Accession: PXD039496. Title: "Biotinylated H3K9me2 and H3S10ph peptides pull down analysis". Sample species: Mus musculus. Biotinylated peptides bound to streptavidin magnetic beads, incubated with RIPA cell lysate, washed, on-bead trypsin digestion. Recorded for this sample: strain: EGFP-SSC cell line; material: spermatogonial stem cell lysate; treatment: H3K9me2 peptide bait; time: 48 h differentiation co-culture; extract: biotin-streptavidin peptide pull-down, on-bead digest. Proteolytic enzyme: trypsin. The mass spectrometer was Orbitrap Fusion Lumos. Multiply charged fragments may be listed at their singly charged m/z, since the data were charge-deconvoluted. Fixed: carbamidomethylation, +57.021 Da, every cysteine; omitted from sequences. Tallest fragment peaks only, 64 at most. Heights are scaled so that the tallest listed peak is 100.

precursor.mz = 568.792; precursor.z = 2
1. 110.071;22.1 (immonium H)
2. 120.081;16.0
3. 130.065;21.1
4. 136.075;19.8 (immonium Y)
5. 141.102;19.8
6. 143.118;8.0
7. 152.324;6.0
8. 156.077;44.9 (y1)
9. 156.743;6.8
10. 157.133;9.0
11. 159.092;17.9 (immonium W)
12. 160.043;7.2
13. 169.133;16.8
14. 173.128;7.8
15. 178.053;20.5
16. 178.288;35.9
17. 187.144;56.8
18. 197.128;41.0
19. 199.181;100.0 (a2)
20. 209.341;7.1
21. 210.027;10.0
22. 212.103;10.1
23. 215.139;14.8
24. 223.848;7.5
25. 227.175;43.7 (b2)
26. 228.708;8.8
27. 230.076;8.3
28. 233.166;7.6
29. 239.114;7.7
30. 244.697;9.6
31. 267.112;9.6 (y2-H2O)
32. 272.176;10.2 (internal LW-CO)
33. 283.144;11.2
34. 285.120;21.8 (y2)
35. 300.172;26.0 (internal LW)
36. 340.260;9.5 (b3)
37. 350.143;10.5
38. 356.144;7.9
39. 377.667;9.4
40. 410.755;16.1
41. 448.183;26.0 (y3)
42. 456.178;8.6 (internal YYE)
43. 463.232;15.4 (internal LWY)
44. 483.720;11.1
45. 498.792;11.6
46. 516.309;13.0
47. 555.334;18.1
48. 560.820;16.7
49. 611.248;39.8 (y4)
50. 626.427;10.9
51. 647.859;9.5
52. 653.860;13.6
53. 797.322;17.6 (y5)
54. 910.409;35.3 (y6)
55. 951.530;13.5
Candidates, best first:
1. LILWYYEH (99%)
Mods: none
Chemical formula: C58H77N11O13
Protein: CCAAT/enhancer-binding protein zeta (Cebpz, P53569)
Position in protein: 330-337
Observed mass: 1135.569 Da
Stretches of unproven order: none